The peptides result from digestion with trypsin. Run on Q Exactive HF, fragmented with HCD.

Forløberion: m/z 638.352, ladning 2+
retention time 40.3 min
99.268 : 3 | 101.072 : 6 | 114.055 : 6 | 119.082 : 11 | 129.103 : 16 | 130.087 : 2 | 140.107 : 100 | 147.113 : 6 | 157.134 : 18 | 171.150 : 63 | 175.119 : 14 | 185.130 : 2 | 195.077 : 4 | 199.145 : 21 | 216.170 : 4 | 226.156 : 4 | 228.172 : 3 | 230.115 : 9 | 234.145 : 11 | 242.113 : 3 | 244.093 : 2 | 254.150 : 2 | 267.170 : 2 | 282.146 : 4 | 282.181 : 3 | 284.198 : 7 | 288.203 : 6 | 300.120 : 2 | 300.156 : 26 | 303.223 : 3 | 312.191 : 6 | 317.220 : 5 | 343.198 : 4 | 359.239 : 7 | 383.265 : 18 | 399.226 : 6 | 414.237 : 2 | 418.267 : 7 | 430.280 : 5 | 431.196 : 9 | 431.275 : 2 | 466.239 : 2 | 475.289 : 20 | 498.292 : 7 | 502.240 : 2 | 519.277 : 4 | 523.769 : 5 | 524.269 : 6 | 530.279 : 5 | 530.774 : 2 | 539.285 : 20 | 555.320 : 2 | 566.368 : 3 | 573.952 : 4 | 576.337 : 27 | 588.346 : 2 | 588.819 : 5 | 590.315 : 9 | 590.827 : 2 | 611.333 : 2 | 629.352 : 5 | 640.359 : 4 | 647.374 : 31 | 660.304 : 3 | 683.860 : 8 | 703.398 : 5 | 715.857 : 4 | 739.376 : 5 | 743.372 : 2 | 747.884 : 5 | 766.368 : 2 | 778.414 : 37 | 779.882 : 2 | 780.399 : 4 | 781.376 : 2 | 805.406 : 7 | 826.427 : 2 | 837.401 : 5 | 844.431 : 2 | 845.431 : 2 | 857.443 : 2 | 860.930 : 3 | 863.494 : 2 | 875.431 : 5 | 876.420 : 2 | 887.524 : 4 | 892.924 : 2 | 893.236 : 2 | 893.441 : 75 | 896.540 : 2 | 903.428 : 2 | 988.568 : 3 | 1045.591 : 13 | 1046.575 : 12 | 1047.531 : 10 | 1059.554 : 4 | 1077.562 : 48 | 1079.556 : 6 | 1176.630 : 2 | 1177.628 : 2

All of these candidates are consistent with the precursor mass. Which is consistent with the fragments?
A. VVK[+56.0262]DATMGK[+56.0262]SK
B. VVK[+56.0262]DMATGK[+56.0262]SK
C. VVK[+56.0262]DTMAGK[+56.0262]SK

(B)

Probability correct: 90%
Ions assigned:
mz,ion
893.441,y8+
171.150,a2+
1077.562,y9+
778.414,y7+
647.374,y6+
576.337,y5+
300.156,internal K[+56.0262]D
199.145,b2+
539.285,y9++
475.289,y4+
383.265,b3+
129.103,y1-H2O+
234.145,y2+
230.115,internal ATG
431.196,internal K[+56.0262]DM
418.267,y3+
284.198,internal VK[+56.0262]
498.292,b4+
399.226,internal VK[+56.0262]D
147.113,y1+
629.352,precursor-H2O++
588.819,y10++
875.431,y8-H2O+
530.279,y9-H2O++
343.198,internal TGK[+56.0262]
1059.554,y9-H2O+
530.774,y9-NH3++
130.087,y1-NH3+
414.237,internal ATGK[+56.0262]
876.420,y8-NH3+
1177.628,y10+ isotope
1176.630,y10+